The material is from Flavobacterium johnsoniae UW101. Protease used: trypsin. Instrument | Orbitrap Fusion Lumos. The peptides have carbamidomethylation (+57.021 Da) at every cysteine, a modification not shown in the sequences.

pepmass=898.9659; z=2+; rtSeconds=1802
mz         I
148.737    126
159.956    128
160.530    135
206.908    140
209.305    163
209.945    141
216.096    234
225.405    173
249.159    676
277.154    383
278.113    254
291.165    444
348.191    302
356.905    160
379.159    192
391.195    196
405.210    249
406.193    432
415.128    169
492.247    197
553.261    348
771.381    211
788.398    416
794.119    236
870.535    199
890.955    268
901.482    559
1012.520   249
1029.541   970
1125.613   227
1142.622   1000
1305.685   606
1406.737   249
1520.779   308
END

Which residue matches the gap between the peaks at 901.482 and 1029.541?
That is a gap of 128.059, so it matches glutamine (Q) (residue mass 128.059).

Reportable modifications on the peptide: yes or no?
The answer is no.

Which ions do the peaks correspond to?
- y6, 788.398
- y7 +L, 901.482
- y8 +Q, 1029.541
- y9 +L, 1142.622
- y10 +Y, 1305.685
- y11 +T, 1406.737
- y12 +N, 1520.779
- b2 +IY, 277.154
- b3 +N, 391.195
- b4 +T, 492.247
- y6-NH3, 771.381
- y8-NH3, 1012.520
- a2, 249.159
- int(NT), 216.096
- int(YN), 278.113
- int(YNT), 379.159
- int(YLQ), 405.210

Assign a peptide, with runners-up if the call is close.
IYNTYLQLNNRQEK
Estimated confidence: high